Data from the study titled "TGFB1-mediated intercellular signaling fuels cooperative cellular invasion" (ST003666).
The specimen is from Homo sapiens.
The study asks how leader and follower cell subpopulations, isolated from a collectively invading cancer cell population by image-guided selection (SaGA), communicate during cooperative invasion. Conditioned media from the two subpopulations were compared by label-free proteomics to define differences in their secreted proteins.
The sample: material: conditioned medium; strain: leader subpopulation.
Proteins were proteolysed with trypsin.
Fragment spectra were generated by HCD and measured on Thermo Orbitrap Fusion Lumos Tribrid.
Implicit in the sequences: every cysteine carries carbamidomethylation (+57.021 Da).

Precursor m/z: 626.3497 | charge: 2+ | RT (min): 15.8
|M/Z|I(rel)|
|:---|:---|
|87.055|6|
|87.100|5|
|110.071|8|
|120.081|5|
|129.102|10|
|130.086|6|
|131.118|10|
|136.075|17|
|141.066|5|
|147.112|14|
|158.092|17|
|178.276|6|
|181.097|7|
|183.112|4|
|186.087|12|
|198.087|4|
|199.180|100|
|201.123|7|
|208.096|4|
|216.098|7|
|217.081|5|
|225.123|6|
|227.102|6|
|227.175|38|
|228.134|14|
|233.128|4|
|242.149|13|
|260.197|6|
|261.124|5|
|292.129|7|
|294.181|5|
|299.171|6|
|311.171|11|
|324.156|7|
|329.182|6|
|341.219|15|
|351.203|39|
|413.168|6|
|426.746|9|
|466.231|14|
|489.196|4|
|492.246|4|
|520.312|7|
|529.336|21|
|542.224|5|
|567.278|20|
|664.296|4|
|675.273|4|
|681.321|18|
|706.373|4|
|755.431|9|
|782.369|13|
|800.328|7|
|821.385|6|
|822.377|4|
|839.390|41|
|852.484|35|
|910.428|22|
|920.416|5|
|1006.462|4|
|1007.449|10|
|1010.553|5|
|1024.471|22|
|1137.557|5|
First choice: IQSAPPEPATLK
Posterior probability: 0.99
Modifications: none; Elemental formula: C56H94N14O18; Intensity explained: 20%; Backbone bonds with an ion: 7 of 11; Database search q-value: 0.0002; Protein: Calpastatin (CAST, P20810); Protein's organism: Homo sapiens; Residues whose order the peaks leave open: I1-Q2, P6-E7, P8-T10
Matched peaks:
mz,ion
129.102,y1-H2O
130.086,y1-NH3
147.112,y1
225.123,b2-NH3
242.149,b2
260.197,y2
311.171,b3-H2O
329.182,b3
426.746,y8(2+)
529.336,y5
755.431,y7
852.484,y8
1010.553,y10